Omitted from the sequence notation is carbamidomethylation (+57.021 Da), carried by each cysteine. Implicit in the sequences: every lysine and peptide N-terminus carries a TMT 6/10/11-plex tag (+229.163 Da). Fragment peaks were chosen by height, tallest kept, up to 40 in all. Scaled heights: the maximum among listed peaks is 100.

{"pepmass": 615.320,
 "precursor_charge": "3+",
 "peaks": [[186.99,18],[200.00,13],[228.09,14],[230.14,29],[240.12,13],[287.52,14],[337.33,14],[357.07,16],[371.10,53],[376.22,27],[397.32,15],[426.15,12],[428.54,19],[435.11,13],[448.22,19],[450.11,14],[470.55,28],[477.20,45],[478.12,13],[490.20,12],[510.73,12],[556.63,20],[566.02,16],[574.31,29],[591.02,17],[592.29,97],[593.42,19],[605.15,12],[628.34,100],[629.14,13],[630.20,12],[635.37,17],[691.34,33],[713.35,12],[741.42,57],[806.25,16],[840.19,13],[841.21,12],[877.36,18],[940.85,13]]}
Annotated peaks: y1 (376.22), b6-H3PO4 2+ (435.11), y2 (477.20), y2 13C (478.12), b7-H2O 2+ (510.73), y3-H2O (574.31), y3 (592.29), y3 13C (593.42), b4-H3PO4 (628.34), b4-H3PO4 13C (629.14), b10-H3PO4 2+ (635.37), y4 (691.34), b5-H3PO4 (741.42), y5 (806.25), y6 (877.36)
ID: S(+79.97)ISELQADVDTK - low, 60%; alternatively SIS(+79.97)ELQADVDTK - low, 40%
The site of the modification is ambiguous.
Organism: Homo sapiens

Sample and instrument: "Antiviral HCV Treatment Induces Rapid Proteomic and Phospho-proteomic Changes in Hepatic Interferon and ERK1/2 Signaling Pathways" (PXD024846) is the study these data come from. The sample derives from Homo sapiens. The measurements were made on Orbitrap Fusion. Fragments were measured at unit resolution, so match them within 0.5 m/z.